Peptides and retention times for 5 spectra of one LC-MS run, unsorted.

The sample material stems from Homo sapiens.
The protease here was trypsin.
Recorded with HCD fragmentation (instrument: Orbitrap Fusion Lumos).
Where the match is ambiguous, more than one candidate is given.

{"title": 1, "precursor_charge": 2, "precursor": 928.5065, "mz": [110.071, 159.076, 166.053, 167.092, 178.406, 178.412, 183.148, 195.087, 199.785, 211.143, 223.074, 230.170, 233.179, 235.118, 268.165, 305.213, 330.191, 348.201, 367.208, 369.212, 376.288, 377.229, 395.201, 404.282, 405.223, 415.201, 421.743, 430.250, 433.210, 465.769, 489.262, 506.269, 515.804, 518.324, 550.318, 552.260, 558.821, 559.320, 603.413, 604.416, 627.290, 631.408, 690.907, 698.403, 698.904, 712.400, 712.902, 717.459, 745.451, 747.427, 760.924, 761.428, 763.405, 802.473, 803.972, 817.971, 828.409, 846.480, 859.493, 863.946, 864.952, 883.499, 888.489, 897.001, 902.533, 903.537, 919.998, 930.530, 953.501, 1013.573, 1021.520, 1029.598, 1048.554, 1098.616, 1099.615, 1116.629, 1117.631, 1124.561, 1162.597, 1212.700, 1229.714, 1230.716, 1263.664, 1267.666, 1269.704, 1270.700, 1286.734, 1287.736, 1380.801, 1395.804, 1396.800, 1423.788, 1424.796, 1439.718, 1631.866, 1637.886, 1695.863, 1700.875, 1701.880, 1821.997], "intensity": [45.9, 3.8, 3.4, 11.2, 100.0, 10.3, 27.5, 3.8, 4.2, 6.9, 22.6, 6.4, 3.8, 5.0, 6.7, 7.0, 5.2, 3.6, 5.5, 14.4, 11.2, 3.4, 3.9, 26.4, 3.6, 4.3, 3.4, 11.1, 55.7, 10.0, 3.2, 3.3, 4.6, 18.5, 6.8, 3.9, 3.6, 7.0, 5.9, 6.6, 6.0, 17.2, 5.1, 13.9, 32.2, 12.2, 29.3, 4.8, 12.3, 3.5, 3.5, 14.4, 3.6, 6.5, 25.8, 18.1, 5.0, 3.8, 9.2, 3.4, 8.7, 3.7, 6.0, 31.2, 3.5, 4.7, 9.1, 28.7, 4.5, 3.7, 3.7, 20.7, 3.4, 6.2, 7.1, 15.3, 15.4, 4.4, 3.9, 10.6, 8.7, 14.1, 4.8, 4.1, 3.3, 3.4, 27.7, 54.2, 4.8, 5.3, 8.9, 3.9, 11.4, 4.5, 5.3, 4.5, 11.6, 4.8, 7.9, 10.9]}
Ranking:
1) (tmtpro)-VNINGGAVSLGHPIGM(ox): 99%
What each peak is:
110.071 → imm. H
159.076 → y2-64
166.053 → y1
223.074 → y2
268.165 → internal-PIG
305.213 → intact tag
348.201 → internal-HPI
369.212 → y4-64
376.288 → a1
395.201 → internal-SLGH
404.282 → b1
405.223 → internal-LGHP
415.201 → y4-18
433.210 → y4
506.269 → y5-64
518.324 → b2
603.413 → a3
627.290 → y6
631.408 → b3
712.400 → b12^2
717.459 → a4
745.451 → b4
760.924 → b13^2
763.405 → y8-64
802.473 → b5
859.493 → b6
902.533 → a7
930.530 → b7
1029.598 → b8
1098.616 → b9-18
1099.615 → b9-18 13C
1116.629 → b9
1117.631 → b9 13C
1229.714 → b10
1269.704 → b11-17
1270.700 → b11-17 13C
1286.734 → b11
1395.804 → a12
1396.800 → a12 13C
1423.788 → b12
Recorded at 39.2 min

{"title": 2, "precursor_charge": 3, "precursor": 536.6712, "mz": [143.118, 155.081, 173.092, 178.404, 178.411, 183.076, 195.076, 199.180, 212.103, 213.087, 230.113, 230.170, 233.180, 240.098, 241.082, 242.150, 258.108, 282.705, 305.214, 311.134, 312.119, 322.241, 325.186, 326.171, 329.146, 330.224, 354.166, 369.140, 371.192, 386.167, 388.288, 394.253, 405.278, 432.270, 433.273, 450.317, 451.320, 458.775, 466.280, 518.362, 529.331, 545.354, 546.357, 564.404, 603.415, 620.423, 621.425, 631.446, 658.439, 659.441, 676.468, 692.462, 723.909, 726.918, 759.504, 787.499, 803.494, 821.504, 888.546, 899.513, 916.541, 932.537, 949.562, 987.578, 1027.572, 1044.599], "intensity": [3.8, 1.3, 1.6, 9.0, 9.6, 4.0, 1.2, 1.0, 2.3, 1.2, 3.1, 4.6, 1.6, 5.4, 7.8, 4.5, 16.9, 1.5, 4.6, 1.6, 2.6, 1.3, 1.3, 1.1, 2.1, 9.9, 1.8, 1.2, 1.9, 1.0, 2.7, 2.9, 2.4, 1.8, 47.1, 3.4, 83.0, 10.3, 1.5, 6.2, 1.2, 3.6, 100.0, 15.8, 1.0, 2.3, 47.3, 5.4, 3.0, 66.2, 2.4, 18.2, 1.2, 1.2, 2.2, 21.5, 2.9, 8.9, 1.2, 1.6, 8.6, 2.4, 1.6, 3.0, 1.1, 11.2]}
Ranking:
1) (tmtpro)-QLLQEAGIK(tmtpro): 99%
What each peak is:
230.113 → internal-QE-28
240.098 → internal-QE-18
242.150 → internal-LQ
258.108 → internal-QE
282.705 → y2^2
305.214 → intact tag
311.134 → internal-QEA-18
329.146 → internal-QEA
371.192 → internal-LQE
386.167 → internal-QEAG
405.278 → a1
433.273 → b1
451.320 → y1
466.280 → y6-18^2
518.362 → a2
529.331 → b2-17
546.357 → b2
564.404 → y2
603.415 → y3-18
621.425 → y3
631.446 → a3
659.441 → b3
692.462 → y4
759.504 → a4
787.499 → b4
803.494 → y5-18
821.504 → y5
888.546 → a5
899.513 → b5-17
916.541 → b5
932.537 → y6-17
949.562 → y6
987.578 → b6
1027.572 → b7-17
1044.599 → b7
Recorded at 41.0 min

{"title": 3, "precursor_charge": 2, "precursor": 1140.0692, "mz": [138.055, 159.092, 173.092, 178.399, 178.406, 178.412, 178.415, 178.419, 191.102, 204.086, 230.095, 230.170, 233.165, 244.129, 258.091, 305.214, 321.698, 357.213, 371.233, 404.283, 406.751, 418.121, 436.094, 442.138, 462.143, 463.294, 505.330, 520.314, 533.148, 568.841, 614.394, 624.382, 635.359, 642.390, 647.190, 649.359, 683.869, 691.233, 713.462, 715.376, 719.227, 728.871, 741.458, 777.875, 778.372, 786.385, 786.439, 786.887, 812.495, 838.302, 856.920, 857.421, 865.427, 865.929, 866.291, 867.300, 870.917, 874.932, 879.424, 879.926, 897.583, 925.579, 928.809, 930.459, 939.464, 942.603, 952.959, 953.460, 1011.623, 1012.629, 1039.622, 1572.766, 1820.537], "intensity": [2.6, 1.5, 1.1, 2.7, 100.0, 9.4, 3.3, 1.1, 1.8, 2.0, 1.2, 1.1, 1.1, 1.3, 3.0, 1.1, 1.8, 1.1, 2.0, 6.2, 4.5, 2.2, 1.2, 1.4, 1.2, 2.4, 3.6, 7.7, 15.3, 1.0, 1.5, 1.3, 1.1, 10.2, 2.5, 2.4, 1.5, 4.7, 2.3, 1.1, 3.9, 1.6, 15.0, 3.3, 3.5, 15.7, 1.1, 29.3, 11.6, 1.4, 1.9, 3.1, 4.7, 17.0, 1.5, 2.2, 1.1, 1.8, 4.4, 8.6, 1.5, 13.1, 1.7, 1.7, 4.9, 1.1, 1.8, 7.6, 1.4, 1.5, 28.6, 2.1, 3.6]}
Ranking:
1) (tmtpro)-VTHVALNPC(cam)C(cam)DWFLATA: 99%
What each peak is:
159.092 → imm. W
173.092 → y2-18
191.102 → y2
244.129 → y3-18
305.214 → intact tag
357.213 → y4-18
404.283 → b1
418.121 → internal-PC(cam)C(cam)
436.094 → internal-C(cam)C(cam)D
462.143 → internal-C(cam)DW
505.330 → b2
533.148 → internal-PC(cam)C(cam)D
568.841 → b8^2
614.394 → a3
624.382 → b3-18
642.390 → b3
713.462 → a4
719.227 → internal-PC(cam)C(cam)DW
728.871 → b10^2
741.458 → b4
777.875 → b11-17^2
778.372 → b11-17^2 13C
786.385 → b11^2
786.887 → b11^2 13C
812.495 → b5
866.291 → internal-PC(cam)C(cam)DWF
870.917 → b12-17^2
879.424 → b12^2
879.926 → b12^2 13C
897.583 → a6
925.579 → b6
952.959 → b13^2
1011.623 → a7
1012.629 → a7 13C
1039.622 → b7
Recorded at 75.9 min

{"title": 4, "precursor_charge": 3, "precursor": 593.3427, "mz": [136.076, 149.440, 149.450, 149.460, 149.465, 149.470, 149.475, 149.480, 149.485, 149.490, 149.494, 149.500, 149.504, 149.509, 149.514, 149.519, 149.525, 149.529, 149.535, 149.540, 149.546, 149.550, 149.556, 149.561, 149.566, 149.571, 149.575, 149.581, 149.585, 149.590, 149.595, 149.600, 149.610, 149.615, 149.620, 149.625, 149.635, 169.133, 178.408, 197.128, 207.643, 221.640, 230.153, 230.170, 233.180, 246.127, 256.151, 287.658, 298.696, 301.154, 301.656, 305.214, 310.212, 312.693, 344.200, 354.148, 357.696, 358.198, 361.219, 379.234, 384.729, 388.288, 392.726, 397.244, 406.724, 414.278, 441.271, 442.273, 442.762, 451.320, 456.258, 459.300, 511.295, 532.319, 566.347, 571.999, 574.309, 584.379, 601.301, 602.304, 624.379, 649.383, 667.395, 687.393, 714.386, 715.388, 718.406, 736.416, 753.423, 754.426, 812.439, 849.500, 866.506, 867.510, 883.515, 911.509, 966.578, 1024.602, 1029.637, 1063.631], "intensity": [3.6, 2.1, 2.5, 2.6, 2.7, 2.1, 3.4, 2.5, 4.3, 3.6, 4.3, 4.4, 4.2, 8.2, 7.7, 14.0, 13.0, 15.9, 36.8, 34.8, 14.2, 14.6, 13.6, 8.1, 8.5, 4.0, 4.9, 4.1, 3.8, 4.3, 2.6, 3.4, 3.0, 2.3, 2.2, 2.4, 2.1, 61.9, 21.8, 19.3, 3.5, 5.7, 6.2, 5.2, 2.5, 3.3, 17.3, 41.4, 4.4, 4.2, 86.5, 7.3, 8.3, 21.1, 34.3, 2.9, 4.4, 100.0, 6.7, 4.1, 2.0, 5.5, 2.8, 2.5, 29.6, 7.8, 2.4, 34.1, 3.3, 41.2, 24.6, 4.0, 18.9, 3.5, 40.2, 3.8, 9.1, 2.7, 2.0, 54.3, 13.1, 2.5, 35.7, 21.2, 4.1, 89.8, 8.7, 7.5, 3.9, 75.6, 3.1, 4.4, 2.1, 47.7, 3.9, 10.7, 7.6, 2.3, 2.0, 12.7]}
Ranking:
1) (tmtpro)-HC(cam)LPVLSTDK(tmtpro): 99%
What each peak is:
169.133 → internal-PV-28
197.128 → internal-PV
221.640 → b1^2
301.656 → b2^2
305.214 → intact tag
310.212 → internal-LPV
358.198 → b3^2
397.244 → internal-PVLS
406.724 → b4^2
414.278 → a1
442.273 → b1
451.320 → y1
456.258 → b5^2
532.319 → y7^2
566.347 → y2
574.309 → a2
602.304 → b2
649.383 → y3-18
667.395 → y3
687.393 → a3
715.388 → b3
736.416 → y4-18
754.426 → y4
812.439 → b4
849.500 → y5-18
867.510 → y5
883.515 → a5
911.509 → b5
966.578 → y6
1024.602 → b6
1063.631 → y7
Recorded at 24.8 min

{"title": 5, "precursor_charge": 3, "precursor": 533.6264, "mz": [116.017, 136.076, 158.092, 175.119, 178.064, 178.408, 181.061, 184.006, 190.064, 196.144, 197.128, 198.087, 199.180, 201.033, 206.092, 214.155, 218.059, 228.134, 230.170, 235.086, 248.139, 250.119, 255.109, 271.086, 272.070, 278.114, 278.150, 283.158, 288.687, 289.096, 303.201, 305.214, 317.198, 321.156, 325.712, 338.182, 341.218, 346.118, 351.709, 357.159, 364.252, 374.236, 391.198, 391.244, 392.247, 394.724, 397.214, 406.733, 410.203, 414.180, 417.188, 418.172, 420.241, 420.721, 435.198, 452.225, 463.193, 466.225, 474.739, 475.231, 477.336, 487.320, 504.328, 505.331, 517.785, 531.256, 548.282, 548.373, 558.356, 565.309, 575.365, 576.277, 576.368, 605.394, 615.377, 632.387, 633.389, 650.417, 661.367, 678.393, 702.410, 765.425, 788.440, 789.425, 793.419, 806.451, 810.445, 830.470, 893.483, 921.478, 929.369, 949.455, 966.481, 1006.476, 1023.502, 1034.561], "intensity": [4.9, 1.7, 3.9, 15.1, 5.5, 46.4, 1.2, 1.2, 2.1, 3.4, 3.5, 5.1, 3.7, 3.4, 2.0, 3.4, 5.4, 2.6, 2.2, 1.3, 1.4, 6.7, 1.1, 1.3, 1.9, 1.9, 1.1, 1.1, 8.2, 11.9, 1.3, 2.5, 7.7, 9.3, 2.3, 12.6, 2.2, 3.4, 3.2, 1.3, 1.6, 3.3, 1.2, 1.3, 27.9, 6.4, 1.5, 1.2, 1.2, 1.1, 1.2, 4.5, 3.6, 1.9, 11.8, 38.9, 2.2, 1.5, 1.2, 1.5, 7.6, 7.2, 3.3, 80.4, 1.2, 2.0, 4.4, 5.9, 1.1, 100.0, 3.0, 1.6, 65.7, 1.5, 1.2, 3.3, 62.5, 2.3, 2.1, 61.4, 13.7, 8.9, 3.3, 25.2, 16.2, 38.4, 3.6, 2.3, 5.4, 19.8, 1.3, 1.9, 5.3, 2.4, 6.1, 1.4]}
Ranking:
1) (tmtpro)-SLAGC(cam)QIINYR: 99%
What each peak is:
136.076 → imm. Y
158.092 → y1-17
175.119 → y1
190.064 → internal-GC(cam)-28
218.059 → internal-GC(cam)
228.134 → internal-IN
250.119 → internal-NY-28
278.114 → internal-NY
283.158 → y4^2
289.096 → internal-C(cam)Q
305.214 → intact tag
321.156 → y2-17
338.182 → y2
341.218 → internal-IIN
346.118 → internal-GC(cam)Q
364.252 → a1
391.198 → internal-INY
392.247 → b1
435.198 → y3-17
452.225 → y3
475.231 → y7-17^2
477.336 → a2
487.320 → b2-18
505.331 → b2
548.282 → y4-17
548.373 → a3
558.356 → b3-18
565.309 → y4
576.368 → b3
605.394 → a4
615.377 → b4-18
633.389 → b4
661.367 → y5-17
678.393 → y5
765.425 → a5
789.425 → y6-17
793.419 → b5
806.451 → y6
893.483 → a6
921.478 → b6
949.455 → y7-17
966.481 → y7
1006.476 → y8-17
1023.502 → y8
1034.561 → b7
Recorded at 27.3 min